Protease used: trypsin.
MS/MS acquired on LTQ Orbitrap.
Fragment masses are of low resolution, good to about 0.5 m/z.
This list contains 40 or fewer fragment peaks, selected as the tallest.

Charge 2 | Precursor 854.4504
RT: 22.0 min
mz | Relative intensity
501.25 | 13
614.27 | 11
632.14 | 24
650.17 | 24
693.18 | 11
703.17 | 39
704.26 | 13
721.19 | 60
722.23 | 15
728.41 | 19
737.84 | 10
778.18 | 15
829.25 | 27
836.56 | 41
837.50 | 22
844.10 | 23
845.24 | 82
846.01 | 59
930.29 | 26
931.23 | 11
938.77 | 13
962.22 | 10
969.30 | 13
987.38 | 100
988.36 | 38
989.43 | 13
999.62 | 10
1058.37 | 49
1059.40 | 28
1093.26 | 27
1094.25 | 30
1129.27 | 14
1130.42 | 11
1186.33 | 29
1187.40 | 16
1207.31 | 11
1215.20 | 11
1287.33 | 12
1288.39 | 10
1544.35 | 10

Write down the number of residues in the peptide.
18 residues in total.

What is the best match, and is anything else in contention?
FSADTGAAGTTNLGALLK
Probability correct: 99%
Not ruled out: -

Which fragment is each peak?
501.25: y5, 614.27: y6, 632.14: b7-H2O, 650.17: b7, 693.18: a8, 703.17: b8-H2O, 704.26: b8-H2O isotope, 721.19: b8, 722.23: b8 isotope, 728.41: y7, 778.18: b9, 829.25: y8, 845.24: prec-H2O++, 930.29: y9, 931.23: y9 isotope, 962.22: b11-H2O, 969.30: y10-H2O, 987.38: y10, 988.36: y10 isotope, 1058.37: y11, 1059.40: y11 isotope, 1094.25: b12, 1129.27: y12, 1130.42: y12 isotope, 1186.33: y13, 1187.40: y13 isotope, 1207.31: b13, 1287.33: y14, 1288.39: y14 isotope

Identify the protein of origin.
30S ribosomal protein S1 (rpsA, A0A1C0XIZ7, Ralstonia pickettii), residues 537 to 554 (other genes whose proteins hold it: 1).